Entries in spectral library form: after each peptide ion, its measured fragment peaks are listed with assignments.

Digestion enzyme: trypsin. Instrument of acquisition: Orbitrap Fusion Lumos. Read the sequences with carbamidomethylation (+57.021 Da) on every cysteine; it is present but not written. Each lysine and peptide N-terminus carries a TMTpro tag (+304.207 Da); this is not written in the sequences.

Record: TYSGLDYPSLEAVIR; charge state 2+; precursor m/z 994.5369
MZ=175.12, y=21, ann=y1 / MZ=226.82, y=34 / MZ=230.17, y=10 / MZ=305.21, y=10, ann=tag ion / MZ=406.26, y=30, ann=b1 /
MZ=458.31, y=28, ann=y4 / MZ=569.32, y=15, ann=b2 / MZ=633.39, y=19 / MZ=656.35, y=14, ann=b3 / MZ=702.39, y=10 /
MZ=713.38, y=11, ann=b4 / MZ=746.47, y=12 / MZ=826.46, y=9, ann=b5 / MZ=849.45, y=13 / MZ=874.53, y=26 /
MZ=884.52, y=17, ann=y8 / MZ=885.52, y=18, ann=y8 iso1 / MZ=941.49, y=49, ann=b6 / MZ=986.03, y=22, ann=precursor-NH3++ / MZ=987.61, y=15 /
MZ=1047.58, y=94, ann=y9 / MZ=1048.58, y=98, ann=y9 iso1 / MZ=1104.55, y=20, ann=b7 / MZ=1105.55, y=22, ann=b7 iso1 / MZ=1163.62, y=10 /
MZ=1332.71, y=8, ann=y12 / MZ=1333.71, y=14 / MZ=1419.74, y=8, ann=y13 / MZ=1420.74, y=21 / MZ=1582.81, y=8, ann=y14 /
MZ=1583.81, y=25 / MZ=1684.86, y=11 / MZ=1756.90, y=8 / MZ=1759.90, y=8 / MZ=1810.90, y=12 /
MZ=1816.93, y=10 / MZ=1826.93, y=14 / MZ=1827.93, y=100 / MZ=1831.94, y=38 / MZ=1833.94, y=73
ID confidence: very high, 99%

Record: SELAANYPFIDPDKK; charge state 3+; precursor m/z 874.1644
MZ=226.82, y=51 / MZ=230.17, y=13 / MZ=305.21, y=12, ann=tag ion / MZ=353.21, y=8 / MZ=392.25, y=8, ann=b1 /
MZ=418.30, y=5 / MZ=442.31, y=15, ann=y2++ / MZ=451.32, y=22, ann=y1 / MZ=473.24, y=9, ann=int PFID / MZ=521.29, y=17, ann=b2 /
MZ=522.36, y=7 / MZ=547.85, y=7 / MZ=548.35, y=100, ann=y4++ / MZ=593.39, y=6 / MZ=605.87, y=7, ann=y5++ /
MZ=634.37, y=28, ann=b3 / MZ=691.90, y=9 / MZ=705.41, y=34, ann=b4 / MZ=722.49, y=5 / MZ=748.44, y=7 /
MZ=776.45, y=27, ann=b5 / MZ=784.48, y=14, ann=y8++ / MZ=812.96, y=7 / MZ=862.49, y=5, ann=a6 / MZ=883.62, y=14, ann=y2 /
MZ=890.49, y=55, ann=b6 / MZ=934.57, y=19 / MZ=938.57, y=11 / MZ=940.58, y=9 / MZ=1025.56, y=5, ann=a7 /
MZ=1053.55, y=36, ann=b7 / MZ=1095.70, y=34, ann=y4 / MZ=1210.73, y=14, ann=y5 / MZ=1222.16, y=8 / MZ=1230.68, y=12 /
MZ=1232.68, y=9 / MZ=1407.80, y=5 / MZ=1525.78, y=12, ann=b11 / MZ=1526.78, y=13, ann=b11 iso1 / MZ=1567.94, y=10, ann=y8
ID confidence: very high, 99%